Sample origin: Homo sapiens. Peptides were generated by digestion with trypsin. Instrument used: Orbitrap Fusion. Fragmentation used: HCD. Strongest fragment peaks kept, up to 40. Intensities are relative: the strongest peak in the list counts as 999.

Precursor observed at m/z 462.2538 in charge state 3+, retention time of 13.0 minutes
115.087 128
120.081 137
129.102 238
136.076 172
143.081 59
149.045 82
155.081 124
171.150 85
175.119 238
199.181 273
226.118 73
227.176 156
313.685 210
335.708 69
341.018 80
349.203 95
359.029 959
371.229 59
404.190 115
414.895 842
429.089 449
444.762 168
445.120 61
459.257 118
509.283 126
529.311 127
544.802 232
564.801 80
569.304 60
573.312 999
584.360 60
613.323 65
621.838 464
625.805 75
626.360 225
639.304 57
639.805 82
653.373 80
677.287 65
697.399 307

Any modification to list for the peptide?
No, there is none to report.

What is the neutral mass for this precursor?
Subtract 1.00728 from the m/z and multiply the result by 3: 1383.740 Da.

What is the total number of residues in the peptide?
13 amino acid residues.

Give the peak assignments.
175.12 [y1 +R], 335.71 [y5(2+)], 371.23 [y6(2+) +A], 444.76 [y7(2+) +F], 509.28 [y8(2+) +E], 544.80 [y9(2+) +A], 573.31 [y10(2+) +G], 621.84 [y11(2+) +P], 414.90 [y11(3+)], 143.08 [b2 +AA], 564.80 [y10-NH3(2+)], 613.32 [y11-NH3(2+)], 115.09 [a2], 226.12 [int(APG)], 120.08 [imm. F]

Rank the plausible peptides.
AAPGAEFAPNKRR
Estimated confidence: 0.99
Competing matches: none